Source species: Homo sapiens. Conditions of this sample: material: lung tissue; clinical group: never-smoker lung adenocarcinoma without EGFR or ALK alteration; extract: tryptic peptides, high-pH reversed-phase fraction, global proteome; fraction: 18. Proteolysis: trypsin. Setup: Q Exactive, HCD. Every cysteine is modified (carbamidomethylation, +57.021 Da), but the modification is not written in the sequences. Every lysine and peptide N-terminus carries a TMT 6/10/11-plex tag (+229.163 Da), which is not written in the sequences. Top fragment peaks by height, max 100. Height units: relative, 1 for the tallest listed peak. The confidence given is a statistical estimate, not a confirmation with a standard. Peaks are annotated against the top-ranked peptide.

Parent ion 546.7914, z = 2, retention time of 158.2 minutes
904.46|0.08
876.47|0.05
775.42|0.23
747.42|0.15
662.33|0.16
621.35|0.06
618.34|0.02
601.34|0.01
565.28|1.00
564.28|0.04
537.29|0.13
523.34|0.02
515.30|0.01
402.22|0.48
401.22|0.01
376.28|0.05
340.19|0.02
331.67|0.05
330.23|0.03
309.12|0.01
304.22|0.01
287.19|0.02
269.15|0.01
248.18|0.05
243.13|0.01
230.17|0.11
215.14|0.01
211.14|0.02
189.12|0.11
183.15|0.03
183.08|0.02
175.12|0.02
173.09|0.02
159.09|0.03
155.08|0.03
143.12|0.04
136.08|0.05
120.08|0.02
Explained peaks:
136.08 → imm(Y)
183.15 → internal PL-CO
189.12 → y2
211.14 → internal PL
215.14 → internal LE-CO
230.17 → cleaved tag
243.13 → internal LE
287.19 → b1
340.19 → internal PLE
402.22 → b2
537.29 → a3
565.28 → b3
662.33 → b4
747.42 → a5
775.42 → b5
876.47 → a6
904.46 → b6
Call: GDYPLEAV
Confidence: 99%
Other candidates: -
Formula: C47[13C]4H78N9[15N]O16
Mass error: -1.8 ppm
Matched intensity: 83%
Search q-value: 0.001
Source protein: Pyruvate kinase PKM (PKM, P14618)
Taxon: Homo sapiens
Cleavage: one end was not made by the enzyme